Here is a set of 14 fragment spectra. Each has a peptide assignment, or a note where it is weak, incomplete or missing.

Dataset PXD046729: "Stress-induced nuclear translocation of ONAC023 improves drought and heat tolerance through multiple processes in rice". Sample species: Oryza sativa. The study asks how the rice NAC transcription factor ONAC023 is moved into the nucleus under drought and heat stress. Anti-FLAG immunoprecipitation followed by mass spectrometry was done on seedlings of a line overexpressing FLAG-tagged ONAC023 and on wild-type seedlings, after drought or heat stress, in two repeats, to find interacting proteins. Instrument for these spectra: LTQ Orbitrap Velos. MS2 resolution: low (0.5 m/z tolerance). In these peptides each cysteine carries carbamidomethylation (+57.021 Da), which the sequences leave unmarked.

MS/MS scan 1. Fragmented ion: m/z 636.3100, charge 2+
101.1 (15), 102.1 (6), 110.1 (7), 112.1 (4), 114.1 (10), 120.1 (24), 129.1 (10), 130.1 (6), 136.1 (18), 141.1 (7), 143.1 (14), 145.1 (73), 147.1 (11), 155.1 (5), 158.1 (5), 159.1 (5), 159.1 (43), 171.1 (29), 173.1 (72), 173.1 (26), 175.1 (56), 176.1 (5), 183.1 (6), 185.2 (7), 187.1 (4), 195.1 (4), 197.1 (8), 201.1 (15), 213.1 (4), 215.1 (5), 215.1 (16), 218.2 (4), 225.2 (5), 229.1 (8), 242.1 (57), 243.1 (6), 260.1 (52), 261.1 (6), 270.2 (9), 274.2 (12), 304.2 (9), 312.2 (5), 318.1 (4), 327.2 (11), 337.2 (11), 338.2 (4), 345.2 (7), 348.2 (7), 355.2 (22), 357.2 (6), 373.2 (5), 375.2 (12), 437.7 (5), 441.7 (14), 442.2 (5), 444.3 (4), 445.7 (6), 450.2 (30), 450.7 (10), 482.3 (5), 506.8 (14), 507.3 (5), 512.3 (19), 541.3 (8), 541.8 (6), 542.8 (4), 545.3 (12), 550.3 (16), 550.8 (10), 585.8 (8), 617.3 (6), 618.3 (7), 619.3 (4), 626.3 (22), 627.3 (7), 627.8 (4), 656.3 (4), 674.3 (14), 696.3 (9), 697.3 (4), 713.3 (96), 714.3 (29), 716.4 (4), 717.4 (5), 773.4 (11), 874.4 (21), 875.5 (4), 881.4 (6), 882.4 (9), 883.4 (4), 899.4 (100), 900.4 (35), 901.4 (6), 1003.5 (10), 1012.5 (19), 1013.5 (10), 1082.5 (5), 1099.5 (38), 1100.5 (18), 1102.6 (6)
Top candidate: no peptide assigned
Neutral mass: 1270.605 Da

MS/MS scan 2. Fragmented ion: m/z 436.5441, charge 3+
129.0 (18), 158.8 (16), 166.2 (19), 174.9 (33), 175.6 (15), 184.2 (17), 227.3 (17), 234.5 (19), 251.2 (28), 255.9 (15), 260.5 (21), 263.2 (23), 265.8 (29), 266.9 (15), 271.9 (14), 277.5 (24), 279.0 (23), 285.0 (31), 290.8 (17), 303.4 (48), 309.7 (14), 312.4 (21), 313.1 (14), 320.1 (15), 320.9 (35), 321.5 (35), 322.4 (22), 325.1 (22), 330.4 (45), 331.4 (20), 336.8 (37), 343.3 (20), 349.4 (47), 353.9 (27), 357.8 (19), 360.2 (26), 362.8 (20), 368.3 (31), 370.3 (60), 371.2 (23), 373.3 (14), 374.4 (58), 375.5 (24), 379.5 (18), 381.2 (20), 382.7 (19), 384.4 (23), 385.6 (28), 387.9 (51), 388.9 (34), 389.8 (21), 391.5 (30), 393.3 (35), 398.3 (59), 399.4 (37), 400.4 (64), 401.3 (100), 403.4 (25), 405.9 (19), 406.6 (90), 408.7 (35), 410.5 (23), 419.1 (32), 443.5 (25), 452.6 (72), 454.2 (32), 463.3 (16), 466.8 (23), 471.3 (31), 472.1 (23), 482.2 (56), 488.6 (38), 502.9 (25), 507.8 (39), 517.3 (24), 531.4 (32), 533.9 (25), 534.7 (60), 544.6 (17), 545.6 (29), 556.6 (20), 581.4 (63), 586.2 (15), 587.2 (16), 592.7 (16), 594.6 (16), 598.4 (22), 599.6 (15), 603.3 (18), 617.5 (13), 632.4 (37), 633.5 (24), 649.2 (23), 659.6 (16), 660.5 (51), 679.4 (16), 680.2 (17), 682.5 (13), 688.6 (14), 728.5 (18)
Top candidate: RVFY(+79.97)EMPKR at M+2
Estimated probability: 90%
Mods: phosphorylation on Y4 | Share of listed intensity explained: 10% | Neutral mass: 1306.610 Da (M+2 peak)
Peak labels:
  303.4 y2
  400.4 y3
  403.4 b3
  452.6 y6 2+
  531.4 y4
  660.5 y5

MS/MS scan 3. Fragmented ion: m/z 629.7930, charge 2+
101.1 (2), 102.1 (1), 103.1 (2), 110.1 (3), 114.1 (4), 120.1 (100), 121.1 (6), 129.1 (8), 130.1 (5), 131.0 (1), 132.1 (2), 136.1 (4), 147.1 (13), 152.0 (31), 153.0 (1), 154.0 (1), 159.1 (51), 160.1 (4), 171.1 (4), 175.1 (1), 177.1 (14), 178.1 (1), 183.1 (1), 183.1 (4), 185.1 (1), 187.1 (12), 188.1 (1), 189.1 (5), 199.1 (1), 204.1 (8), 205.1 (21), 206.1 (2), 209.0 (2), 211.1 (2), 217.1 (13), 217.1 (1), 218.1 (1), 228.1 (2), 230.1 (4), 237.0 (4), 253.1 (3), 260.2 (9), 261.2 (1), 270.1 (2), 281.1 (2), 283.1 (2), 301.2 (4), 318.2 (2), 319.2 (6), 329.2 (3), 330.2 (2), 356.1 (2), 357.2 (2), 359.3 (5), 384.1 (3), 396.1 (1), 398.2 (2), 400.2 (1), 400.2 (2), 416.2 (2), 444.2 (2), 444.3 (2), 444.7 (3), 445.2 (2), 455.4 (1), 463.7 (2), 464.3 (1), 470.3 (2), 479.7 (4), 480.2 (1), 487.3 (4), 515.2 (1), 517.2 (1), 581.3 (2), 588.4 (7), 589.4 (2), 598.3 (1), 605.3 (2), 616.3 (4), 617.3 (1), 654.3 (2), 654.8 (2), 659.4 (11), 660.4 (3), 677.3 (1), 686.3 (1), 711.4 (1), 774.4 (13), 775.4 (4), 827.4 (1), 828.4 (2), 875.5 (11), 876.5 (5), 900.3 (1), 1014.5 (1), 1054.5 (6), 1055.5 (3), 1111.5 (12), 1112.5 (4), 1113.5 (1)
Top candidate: no confident match
Neutral mass: 1257.571 Da

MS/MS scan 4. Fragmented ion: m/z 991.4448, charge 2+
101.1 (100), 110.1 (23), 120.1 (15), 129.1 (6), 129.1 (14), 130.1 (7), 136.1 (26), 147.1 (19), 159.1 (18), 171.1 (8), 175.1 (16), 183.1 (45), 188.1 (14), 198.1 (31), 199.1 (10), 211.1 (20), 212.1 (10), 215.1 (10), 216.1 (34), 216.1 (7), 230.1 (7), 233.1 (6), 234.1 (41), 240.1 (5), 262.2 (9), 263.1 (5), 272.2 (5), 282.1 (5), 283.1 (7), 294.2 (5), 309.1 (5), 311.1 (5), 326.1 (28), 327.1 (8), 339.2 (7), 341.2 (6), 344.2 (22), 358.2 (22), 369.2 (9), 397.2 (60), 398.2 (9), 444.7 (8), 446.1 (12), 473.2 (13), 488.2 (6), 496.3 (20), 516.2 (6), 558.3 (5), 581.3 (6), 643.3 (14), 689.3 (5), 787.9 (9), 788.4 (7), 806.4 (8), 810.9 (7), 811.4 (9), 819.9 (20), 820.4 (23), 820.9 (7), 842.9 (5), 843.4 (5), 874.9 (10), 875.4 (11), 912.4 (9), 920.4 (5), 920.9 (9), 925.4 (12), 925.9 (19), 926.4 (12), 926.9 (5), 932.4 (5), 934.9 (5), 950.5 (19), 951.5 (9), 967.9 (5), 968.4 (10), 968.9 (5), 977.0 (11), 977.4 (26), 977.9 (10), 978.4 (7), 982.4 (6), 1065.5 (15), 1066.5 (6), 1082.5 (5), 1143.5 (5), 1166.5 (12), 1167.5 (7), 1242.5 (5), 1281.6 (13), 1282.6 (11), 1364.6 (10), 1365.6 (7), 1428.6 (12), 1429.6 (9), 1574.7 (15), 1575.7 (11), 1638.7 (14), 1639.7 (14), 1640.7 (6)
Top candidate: EDVQ(+0.98)VKS(+79.97)M(+15.99)RLDWYSK at M+1
Estimated probability: 60%
Runners-up: EDVQVKS(+79.97)M(+15.99)RLDWYSK at M+2 - 25%
The 1 Da shift has two readings: isotope or deamidation.
Neutral mass: 1980.875 Da (M+1 peak)
Peak labels (first sequence):
  129.1 y1-H2O
  136.1 Y immonium
  147.1 y1
  159.1 W immonium
  216.1 y2-H2O
  234.1 y2
  326.1 b3-H2O
  344.2 b3
  397.2 y3
  398.2 y3 13C
  473.2 b4
  811.4 y6
  819.9 y12 2+ or y13-H3PO4 2+
  926.4 y14 2+
  950.5 y7-NH3
  951.5 y7-NH3 13C
  1281.6 y9
  1282.6 y9 13C
  1638.7 y13-H3PO4
  1639.7 y13-H3PO4 13C

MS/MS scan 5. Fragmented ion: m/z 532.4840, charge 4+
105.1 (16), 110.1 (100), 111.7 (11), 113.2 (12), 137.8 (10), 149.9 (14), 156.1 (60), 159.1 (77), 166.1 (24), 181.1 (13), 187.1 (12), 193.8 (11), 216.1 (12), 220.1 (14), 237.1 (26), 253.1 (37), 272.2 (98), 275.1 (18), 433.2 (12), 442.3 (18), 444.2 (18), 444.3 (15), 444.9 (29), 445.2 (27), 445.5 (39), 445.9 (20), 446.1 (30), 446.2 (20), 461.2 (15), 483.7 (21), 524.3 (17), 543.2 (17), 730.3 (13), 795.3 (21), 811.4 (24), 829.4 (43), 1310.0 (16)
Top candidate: none found
Neutral mass: 2125.907 Da

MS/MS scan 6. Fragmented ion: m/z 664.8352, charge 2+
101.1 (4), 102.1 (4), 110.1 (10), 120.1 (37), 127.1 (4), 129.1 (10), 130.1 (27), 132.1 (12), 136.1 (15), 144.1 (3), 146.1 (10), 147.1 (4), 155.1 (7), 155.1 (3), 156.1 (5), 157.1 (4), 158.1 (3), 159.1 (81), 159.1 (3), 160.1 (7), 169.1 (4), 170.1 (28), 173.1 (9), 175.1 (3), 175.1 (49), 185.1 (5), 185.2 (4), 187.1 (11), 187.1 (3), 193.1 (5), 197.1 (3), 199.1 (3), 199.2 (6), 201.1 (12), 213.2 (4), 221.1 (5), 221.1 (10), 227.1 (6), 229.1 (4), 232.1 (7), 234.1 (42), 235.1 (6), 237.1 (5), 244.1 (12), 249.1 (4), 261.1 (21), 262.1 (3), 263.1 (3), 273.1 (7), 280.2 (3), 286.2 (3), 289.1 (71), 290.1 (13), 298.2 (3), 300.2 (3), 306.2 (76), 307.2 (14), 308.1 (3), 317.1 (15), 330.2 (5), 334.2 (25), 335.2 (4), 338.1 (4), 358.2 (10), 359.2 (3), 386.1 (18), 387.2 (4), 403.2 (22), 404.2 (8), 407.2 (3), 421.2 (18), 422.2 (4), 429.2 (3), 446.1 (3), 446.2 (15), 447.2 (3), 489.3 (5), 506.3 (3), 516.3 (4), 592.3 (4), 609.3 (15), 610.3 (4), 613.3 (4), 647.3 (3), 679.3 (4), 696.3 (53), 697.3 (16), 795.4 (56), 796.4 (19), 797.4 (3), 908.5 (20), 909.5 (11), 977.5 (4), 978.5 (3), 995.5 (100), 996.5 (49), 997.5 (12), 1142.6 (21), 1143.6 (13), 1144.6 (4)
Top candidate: PSFAEVAT(+79.97)RLR at M+2
Estimated probability: 98%
Mods: phosphorylation on T8 | Share of listed intensity explained: 36% | Neutral mass: 1327.656 Da (M+2 peak)
Peak labels:
  120.1 F immonium
  175.1 y1
  185.1 b2
  386.1 b4-NH3
  387.2 b4-NH3 13C
  403.2 b4
  404.2 b4 13C
  613.3 b6-H2O
  679.3 y5-NH3
  696.3 y5
  697.3 y5 13C
  795.4 y6
  796.4 y6 13C
  977.5 y8-H2O
  995.5 y8
  996.5 y8 13C
  1142.6 y9
  1143.6 y9 13C

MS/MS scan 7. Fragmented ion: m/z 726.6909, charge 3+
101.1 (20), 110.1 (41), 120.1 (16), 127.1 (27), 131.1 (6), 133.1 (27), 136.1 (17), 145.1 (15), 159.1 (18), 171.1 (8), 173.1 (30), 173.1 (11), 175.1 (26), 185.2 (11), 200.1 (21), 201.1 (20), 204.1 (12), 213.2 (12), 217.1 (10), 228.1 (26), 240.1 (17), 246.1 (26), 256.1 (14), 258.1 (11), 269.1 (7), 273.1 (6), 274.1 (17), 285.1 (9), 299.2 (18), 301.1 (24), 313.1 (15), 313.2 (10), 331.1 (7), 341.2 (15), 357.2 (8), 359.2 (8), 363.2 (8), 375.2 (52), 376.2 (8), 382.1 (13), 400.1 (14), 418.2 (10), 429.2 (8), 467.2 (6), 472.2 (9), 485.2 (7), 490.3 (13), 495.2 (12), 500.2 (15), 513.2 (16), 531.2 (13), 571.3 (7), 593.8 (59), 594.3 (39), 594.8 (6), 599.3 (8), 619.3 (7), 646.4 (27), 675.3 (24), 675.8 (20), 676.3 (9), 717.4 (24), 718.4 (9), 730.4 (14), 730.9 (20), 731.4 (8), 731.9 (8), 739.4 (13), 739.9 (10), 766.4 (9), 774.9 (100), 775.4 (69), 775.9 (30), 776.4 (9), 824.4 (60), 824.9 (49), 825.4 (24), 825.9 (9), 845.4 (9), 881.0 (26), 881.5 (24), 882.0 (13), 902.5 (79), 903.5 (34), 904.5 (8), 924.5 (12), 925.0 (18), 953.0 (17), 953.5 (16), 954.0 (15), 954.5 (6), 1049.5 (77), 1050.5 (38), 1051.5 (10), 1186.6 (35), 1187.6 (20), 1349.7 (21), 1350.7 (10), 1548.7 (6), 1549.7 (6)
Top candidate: CLGSIVTNFTYIDPS(+79.97)VRR
Estimated probability: 50%
Runners-up: CLGSIVTNFTY(+79.97)IDPSVRR - 25%; CLGSIVTNFT(+79.97)YIDPSVRR - 25%
The site of the modification is ambiguous.
Neutral mass: 2177.051 Da
Peak labels (first sequence):
  120.1 F immonium
  133.1 a1
  136.1 Y immonium
  175.1 y1
  246.1 a2
  256.1 b2-H2O
  274.1 b2
  299.2 y4 2+ or y5-H3PO4 2+
  313.1 b3-H2O or y2-H2O
  400.1 b4-H2O
  418.2 b4
  513.2 b5-H2O
  531.2 b5
  593.8 y9 2+
  675.3 y11-H3PO4 2+
  774.9 y12 2+
  824.4 y13 2+ or y7-H3PO4
  845.4 b8
  881.0 y14 2+
  924.5 y15 2+ or b16 2+
  953.0 y16 2+
  1186.6 y9
  1187.6 y9 13C
  1349.7 y11-H3PO4
  1350.7 y11-H3PO4 13C
  1548.7 y12

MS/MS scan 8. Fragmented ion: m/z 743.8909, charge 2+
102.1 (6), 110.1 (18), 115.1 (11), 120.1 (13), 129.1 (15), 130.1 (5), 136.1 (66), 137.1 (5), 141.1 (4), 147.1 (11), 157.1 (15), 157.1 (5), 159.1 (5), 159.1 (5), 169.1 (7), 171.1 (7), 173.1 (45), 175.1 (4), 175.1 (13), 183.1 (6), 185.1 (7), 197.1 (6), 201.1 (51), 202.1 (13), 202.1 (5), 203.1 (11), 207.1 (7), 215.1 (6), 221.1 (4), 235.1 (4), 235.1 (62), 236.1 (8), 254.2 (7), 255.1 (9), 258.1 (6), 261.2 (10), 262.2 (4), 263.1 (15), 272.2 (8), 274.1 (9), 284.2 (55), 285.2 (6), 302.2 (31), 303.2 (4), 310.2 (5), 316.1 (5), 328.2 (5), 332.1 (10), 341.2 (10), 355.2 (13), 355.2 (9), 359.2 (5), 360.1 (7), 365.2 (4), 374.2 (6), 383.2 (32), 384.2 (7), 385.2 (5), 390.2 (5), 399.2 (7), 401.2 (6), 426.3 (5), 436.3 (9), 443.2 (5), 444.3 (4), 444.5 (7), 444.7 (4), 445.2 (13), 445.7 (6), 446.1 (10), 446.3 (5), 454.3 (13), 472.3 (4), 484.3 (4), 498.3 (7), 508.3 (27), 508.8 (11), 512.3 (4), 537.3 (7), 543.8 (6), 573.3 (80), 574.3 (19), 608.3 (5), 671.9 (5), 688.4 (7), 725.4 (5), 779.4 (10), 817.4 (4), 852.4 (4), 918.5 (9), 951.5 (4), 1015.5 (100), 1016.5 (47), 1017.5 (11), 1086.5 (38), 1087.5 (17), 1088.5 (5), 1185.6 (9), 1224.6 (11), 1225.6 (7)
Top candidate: no confident match
Neutral mass: 1485.767 Da

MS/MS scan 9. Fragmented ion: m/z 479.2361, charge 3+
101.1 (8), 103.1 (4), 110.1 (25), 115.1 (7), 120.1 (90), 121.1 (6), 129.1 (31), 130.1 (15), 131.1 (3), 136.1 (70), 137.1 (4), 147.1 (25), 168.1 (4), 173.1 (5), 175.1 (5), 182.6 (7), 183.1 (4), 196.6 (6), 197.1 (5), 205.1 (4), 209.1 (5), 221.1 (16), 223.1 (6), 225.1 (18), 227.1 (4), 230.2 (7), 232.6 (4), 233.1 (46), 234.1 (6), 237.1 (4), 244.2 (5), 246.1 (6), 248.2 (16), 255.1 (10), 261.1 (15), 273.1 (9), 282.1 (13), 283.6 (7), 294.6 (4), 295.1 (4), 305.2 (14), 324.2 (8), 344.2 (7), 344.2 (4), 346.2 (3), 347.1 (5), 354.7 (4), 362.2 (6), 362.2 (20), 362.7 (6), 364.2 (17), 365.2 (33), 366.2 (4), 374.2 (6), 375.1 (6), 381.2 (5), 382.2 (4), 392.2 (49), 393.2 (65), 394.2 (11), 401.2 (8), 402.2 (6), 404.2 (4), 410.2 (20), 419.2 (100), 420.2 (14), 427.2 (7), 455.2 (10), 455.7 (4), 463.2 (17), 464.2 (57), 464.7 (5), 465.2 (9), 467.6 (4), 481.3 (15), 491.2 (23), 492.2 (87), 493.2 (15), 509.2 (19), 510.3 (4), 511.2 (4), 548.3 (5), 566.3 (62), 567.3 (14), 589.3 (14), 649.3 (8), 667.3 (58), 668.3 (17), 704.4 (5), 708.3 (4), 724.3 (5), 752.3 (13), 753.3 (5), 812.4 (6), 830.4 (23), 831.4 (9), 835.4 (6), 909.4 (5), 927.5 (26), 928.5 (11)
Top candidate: not identified
Neutral mass: 1434.686 Da

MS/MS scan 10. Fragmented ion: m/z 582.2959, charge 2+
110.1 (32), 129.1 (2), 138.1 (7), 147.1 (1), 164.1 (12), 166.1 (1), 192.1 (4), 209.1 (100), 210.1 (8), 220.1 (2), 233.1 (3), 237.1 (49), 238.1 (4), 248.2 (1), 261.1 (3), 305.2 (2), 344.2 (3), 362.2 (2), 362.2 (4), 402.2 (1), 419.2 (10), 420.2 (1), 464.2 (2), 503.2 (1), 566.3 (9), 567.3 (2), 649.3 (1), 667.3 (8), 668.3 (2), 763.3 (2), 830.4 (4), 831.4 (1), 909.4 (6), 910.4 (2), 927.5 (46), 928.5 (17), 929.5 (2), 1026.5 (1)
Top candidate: unassigned
Neutral mass: 1162.577 Da

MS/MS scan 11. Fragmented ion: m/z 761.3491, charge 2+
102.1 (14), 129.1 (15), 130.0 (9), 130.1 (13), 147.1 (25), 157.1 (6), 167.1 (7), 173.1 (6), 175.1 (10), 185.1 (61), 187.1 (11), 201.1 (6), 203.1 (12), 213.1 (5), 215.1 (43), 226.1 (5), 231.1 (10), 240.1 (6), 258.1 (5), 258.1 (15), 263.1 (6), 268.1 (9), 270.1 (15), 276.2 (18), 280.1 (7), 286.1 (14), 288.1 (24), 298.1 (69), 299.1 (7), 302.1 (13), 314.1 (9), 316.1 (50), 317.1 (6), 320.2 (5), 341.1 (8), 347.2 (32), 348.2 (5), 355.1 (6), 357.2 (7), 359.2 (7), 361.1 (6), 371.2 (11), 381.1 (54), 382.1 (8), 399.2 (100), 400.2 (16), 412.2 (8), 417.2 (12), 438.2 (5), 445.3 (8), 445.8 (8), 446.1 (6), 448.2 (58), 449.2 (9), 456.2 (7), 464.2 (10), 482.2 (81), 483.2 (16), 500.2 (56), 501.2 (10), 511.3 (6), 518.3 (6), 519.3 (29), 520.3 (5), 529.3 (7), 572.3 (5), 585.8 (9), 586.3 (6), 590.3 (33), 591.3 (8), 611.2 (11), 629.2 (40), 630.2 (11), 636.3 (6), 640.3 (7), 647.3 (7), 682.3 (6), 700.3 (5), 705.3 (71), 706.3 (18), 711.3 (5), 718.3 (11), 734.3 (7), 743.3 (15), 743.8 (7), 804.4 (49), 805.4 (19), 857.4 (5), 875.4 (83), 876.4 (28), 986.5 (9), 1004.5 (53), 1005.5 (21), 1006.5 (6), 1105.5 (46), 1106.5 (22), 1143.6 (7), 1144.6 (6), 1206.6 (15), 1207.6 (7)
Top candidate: unknown
Neutral mass: 1520.684 Da

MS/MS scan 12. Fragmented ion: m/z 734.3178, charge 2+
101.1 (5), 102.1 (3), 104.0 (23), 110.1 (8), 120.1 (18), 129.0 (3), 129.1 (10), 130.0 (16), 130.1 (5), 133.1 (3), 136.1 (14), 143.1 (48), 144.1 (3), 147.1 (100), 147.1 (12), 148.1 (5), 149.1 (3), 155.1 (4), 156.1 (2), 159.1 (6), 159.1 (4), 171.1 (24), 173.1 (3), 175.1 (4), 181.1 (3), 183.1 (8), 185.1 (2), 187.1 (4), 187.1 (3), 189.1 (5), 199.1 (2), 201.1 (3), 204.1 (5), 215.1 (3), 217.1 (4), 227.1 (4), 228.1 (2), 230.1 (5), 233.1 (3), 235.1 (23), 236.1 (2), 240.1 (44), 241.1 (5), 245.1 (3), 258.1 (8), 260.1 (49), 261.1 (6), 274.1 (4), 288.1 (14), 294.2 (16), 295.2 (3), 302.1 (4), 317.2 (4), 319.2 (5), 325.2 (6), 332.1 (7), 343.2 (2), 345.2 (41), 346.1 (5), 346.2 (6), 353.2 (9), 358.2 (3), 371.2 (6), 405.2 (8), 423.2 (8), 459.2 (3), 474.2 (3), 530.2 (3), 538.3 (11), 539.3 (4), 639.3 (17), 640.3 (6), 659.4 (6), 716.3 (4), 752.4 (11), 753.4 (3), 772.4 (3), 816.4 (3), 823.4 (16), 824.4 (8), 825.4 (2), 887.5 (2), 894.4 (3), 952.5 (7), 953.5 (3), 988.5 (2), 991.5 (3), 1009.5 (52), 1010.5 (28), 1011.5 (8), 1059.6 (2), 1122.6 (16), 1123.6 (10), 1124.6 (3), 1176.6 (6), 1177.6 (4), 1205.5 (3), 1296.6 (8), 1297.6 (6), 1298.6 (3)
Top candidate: EDLVIS(+79.97)CT(+79.97)QLK at M+2
Estimated probability: 95%
Mods: phosphorylation on S6 and phosphorylation on T8 | Share of listed intensity explained: 28% | Neutral mass: 1466.621 Da (M+2 peak)
Peak labels:
  129.1 y1-H2O
  130.0 y1-NH3
  147.1 y1
  217.1 a2
  227.1 b2-H2O
  245.1 b2
  260.1 y2
  358.2 b3
  371.2 y3-NH3
  639.3 b6-H3PO4
  640.3 b6-H3PO4 13C
  1009.5 y7

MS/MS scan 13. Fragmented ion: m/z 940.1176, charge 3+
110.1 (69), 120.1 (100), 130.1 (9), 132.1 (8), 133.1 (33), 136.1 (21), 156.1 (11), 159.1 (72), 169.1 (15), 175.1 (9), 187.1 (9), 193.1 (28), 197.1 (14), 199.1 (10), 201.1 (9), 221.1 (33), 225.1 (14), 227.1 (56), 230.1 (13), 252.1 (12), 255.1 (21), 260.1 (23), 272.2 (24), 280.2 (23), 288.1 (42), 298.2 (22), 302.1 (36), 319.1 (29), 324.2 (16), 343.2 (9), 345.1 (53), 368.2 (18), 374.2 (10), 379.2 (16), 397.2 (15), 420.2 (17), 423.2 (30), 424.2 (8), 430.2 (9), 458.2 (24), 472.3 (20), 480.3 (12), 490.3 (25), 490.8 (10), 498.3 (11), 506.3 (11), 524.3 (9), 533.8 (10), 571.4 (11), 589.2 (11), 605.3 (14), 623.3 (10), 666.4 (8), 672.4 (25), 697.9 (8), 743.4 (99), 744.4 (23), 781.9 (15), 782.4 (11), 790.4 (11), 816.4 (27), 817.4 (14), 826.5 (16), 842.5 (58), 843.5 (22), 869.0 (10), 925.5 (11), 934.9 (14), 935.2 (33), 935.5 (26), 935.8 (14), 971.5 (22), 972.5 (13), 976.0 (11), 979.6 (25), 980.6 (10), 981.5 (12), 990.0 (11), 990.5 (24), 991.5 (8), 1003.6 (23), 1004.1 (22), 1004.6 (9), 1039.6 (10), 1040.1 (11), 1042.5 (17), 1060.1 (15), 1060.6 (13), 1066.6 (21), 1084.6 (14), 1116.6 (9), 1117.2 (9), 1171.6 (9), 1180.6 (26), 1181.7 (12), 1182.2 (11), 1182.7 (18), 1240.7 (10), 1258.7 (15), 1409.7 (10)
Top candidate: no reliable match
Neutral mass: 2817.331 Da

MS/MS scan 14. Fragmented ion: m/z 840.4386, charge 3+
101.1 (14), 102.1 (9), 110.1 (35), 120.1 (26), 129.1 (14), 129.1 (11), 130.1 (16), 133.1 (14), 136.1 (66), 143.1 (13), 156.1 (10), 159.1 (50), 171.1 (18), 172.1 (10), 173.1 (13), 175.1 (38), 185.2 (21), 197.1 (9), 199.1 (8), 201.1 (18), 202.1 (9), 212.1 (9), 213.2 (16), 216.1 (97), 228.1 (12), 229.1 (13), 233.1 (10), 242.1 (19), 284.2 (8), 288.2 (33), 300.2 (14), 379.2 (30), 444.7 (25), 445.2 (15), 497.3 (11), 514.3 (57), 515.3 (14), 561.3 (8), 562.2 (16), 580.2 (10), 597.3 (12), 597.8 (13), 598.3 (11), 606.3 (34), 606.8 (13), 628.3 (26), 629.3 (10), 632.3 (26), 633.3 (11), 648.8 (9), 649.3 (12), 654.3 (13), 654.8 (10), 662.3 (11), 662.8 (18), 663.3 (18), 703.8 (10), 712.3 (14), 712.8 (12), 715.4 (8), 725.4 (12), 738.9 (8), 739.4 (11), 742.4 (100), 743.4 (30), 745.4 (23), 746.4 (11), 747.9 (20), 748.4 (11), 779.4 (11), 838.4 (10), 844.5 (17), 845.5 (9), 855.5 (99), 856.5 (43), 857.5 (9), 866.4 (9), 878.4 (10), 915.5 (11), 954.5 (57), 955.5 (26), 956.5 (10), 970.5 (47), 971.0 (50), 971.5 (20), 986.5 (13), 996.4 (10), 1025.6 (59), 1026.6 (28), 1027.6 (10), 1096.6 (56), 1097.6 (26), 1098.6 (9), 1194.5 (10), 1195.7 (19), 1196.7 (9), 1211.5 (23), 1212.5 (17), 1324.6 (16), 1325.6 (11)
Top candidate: RS(+79.97)DQWSLIKLVAWLPDQIN(+0.98)R
Estimated probability: 85%
Runners-up: something else - 15%
Mods: phosphorylation on S2 and deamidation on N19 | Share of listed intensity explained: 26% | Neutral mass: 2518.294 Da
Peak labels:
  129.1 a1
  159.1 W immonium
  171.1 b3-H3PO4 2+
  175.1 y1
  284.2 b4 2+
  597.8 b9 2+ or y10-H2O 2+
  606.8 y10 2+
  628.3 y5-H2O
  629.3 y5-H2O 13C
  663.3 y11 2+
  703.8 b11 2+
  725.4 y6-H2O or a5
  739.4 b12 2+
  742.4 b6-H3PO4
  838.4 y7-H2O
  855.5 b7-H3PO4
  1096.6 b9-H3PO4
  1097.6 b9-H3PO4 13C
  1194.5 b9